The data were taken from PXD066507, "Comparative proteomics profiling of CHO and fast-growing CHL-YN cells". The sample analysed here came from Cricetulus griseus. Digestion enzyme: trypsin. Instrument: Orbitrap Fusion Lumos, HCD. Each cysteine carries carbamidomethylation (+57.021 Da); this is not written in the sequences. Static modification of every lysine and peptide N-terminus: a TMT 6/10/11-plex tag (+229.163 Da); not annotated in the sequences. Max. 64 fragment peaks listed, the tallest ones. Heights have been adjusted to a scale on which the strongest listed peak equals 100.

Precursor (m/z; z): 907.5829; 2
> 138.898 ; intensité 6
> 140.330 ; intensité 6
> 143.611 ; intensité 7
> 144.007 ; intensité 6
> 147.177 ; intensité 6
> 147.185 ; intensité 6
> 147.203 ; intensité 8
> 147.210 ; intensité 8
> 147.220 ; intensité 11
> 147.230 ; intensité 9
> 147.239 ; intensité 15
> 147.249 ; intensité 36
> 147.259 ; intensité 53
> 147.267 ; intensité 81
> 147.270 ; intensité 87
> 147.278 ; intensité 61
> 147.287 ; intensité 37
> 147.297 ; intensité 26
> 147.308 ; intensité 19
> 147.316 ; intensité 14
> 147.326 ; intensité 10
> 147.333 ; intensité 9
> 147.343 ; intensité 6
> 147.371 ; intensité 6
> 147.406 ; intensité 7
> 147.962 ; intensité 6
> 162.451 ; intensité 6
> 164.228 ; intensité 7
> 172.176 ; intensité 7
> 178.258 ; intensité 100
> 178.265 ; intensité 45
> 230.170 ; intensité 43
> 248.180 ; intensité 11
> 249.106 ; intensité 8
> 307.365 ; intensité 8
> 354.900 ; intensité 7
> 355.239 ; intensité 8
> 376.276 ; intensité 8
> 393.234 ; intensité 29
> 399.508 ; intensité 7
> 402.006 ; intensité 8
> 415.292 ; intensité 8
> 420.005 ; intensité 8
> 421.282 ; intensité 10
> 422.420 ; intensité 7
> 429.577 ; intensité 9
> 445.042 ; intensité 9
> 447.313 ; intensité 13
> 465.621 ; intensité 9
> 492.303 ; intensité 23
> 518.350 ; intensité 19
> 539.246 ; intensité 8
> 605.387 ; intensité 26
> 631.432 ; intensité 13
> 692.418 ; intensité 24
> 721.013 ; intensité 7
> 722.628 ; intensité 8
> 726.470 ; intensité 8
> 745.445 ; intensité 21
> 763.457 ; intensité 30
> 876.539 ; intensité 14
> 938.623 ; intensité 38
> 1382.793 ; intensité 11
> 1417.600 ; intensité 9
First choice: YVISAIPPILAAK - confident, 99%
Calculated mass: 1813.1483 Da
Share of listed intensity explained: 26%
Bonds covered: 10 of 12
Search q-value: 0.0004
Residues whose order the peaks leave open: P7-I9
Marked peaks: whole tag (230.170); y1 (376.276); b1 (393.234); int IPPI (421.282); y2 (447.313); b2 (492.303); y3 (518.350); b3 (605.387); y4 (631.432); b4 (692.418); b5-H2O (745.445); b5 (763.457); b6 (876.539); y7 (938.623)